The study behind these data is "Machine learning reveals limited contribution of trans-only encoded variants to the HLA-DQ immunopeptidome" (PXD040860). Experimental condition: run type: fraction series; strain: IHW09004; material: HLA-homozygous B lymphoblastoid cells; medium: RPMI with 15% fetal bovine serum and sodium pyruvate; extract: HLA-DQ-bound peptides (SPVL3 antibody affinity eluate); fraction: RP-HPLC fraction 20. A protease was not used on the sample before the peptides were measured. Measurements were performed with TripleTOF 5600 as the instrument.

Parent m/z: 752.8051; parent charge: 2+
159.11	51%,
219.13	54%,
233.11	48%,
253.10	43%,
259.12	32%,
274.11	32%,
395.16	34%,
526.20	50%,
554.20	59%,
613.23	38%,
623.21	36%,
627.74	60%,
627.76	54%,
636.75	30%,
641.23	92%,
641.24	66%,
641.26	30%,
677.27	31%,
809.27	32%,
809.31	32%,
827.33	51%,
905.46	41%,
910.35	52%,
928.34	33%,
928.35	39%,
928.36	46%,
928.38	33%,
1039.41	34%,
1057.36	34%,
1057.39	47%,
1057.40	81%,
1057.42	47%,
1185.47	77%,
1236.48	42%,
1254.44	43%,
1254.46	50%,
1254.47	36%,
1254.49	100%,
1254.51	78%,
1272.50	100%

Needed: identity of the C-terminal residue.
Aspartate (D).

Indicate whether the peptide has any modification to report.
No reportable modification.

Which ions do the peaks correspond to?
1272.50 (b(10)), 1254.49 (b(10)-18), 641.23 (b(5)), 1057.40 (b(8)), 1185.47 (b(9)), 627.74 (b(10)-18^2+), 554.20 (b(4)), 910.35 (b(7)-18), 526.20 (a(4)), 233.11 (y(2)), 928.36 (b(7)), 253.10 (DH internal), 623.21 (b(5)-18), 809.31 (b(6)-18), 677.27 (b(11)-18^2+), 636.75 (b(10)^2+)

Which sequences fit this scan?
DWDHSWTEQSVD
P(correct): 99%

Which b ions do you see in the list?
b4, b5, b7, b8, b9 and b10.

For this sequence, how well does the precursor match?
Theoretical m/z 752.8024; mass error +3.6 ppm.

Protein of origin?
Cytokine receptor common subunit gamma (IL2RG, P31785), residues 192 to 203.

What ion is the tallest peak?
The peak at m/z 1272.50 comes from b(10), that is, the first 10 residues (DWDHSWTEQS), charge 1+.